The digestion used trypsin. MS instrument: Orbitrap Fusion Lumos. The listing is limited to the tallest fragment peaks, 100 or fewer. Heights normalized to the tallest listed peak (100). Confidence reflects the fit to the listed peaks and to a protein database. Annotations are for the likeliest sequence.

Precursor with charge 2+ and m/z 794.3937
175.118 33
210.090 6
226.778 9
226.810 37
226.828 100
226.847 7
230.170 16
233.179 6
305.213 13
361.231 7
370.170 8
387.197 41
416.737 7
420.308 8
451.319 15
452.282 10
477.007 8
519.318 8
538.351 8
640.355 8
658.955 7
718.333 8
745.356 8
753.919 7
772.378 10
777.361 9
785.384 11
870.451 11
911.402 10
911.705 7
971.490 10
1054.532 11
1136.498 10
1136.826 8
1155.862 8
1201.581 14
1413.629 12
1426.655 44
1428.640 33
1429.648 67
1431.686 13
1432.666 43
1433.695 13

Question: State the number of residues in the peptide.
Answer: A total of 11 residues.

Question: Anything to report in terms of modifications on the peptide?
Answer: Yes, modified as follows: a TMTpro tag on the N-terminus.

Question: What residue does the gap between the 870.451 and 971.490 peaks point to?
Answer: The gap is 101.039, which matches threonine (T), residue mass 101.048.

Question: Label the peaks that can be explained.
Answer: y1 = 175.118; tag ion = 305.213; y3-NH3 = 370.170; y3 = 387.197; b1 = 452.282; b3 = 640.355; y6 = 718.333; prec-H2O 2+ = 785.384; b5 = 870.451; b6 = 971.490; b7-H2O = 1054.532; y10 = 1136.498; b8 = 1201.581

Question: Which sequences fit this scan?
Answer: {"[TMTpro]-FSTTETTEPDR": "99%"}

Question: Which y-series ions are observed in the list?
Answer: y1, y3, y6 and y10.